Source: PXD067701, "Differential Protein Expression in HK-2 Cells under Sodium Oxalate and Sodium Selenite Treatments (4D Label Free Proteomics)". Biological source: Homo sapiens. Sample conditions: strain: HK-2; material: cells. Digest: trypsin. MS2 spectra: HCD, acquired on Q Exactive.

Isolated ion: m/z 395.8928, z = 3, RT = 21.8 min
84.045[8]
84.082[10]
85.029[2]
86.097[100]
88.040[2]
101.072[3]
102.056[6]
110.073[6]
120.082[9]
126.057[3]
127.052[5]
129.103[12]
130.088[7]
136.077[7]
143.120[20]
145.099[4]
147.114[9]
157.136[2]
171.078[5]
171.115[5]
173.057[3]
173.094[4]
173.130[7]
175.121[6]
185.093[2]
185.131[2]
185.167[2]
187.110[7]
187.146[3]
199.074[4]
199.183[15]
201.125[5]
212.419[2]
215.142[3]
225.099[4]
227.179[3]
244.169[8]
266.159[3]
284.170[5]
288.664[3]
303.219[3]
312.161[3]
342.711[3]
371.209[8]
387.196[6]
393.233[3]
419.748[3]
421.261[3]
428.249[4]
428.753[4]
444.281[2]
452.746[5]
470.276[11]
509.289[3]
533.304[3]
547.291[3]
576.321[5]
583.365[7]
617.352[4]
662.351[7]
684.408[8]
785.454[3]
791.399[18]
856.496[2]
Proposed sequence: ESIATTLVSHK - 99%
Modified residues: none; Theoretical neutral mass: 1184.6401 Da; Matched intensity: 60%; From protein: Rabankyrin-5 (ANKFY1, Q9P2R3); Position in protein: 269-279; Organism: Homo sapiens; Observed mass: 1184.657 Da
Fragment ions:
84.045[8] immonium E-18
84.082[10] immonium K-17
85.029[2] none
86.097[100] immonium L/I
88.040[2] none
101.072[3] none
102.056[6] a1
110.073[6] immonium H
120.082[9] none
126.057[3] none
127.052[5] none
129.103[12] y1-18
130.088[7] y1-17
136.077[7] none
143.120[20] none
145.099[4] int(AT-28)
147.114[9] y1
157.136[2] int(IA-28)
171.078[5] none
171.115[5] none
173.057[3] none
173.094[4] int(AT)
173.130[7] int(SI-28)
175.121[6] none
185.093[2] none
185.131[2] int(IA)
185.167[2] none
187.110[7] int(VS)
187.146[3] int(TL-28)
199.074[4] b2-18
199.183[15] none
201.125[5] int(SI)
212.419[2] none
215.142[3] int(TL)
225.099[4] int(SH)
227.179[3] none
244.169[8] none
266.159[3] none
284.170[5] y2
288.664[3] none
303.219[3] none
312.161[3] b3-18
342.711[3] y6^2
371.209[8] y3
387.196[6] none
393.233[3] y7^2
419.748[3] y8-18^2
421.261[3] none
428.249[4] none
428.753[4] y8^2
444.281[2] none
452.746[5] none
470.276[11] y4
509.289[3] none
533.304[3] none
547.291[3] none
576.321[5] none
583.365[7] y5
617.352[4] none
662.351[7] none
684.408[8] y6
785.454[3] y7
791.399[18] none
856.496[2] y8